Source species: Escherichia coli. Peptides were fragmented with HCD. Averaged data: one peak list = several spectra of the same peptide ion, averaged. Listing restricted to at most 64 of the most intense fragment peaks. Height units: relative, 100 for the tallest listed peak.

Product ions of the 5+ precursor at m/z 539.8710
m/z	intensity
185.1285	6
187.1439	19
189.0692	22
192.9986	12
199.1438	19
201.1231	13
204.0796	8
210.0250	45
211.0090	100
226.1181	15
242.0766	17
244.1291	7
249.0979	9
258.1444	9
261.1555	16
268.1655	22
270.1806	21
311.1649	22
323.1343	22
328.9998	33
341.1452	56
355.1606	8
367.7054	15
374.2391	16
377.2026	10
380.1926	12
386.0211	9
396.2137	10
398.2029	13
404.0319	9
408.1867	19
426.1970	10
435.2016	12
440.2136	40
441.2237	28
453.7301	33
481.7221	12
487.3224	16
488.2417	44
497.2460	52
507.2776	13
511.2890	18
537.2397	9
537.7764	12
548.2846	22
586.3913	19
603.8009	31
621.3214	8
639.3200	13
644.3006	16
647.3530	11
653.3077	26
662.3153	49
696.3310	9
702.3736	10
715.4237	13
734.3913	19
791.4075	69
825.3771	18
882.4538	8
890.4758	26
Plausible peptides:
1. VRNHNLGDSVNALTLEHYPGMTEK (high, 99%)
Chemical formula: C115H183N35O38S; Share of listed intensity explained: 32%; Protein: Molybdopterin synthase catalytic subunit (moaE, P30749); Location: 38-61; Organism: Escherichia coli; Stretches of unproven order: V1-H4, V10-N11, T14-E16, P19-M21, T22-K24
Fragment assignments: y3 = 377.2026, y6 = 662.3153, y7 = 825.3771, y8++ = 481.7221, y11++ = 653.3077, b4 = 507.2776, b5 = 621.3214, b5++ = 311.1649, b6++ = 367.7054, b7++ = 396.2137, b8++ = 453.7301, b9++ = 497.2460, b11++ = 603.8009, b12++ = 639.3200, y2-H2O = 258.1444, y6-H2O = 644.3006, y9-H2O++ = 537.2397, b9-H2O++ = 488.2417, b10-H2O++ = 537.7764, internal-LEH = 380.1926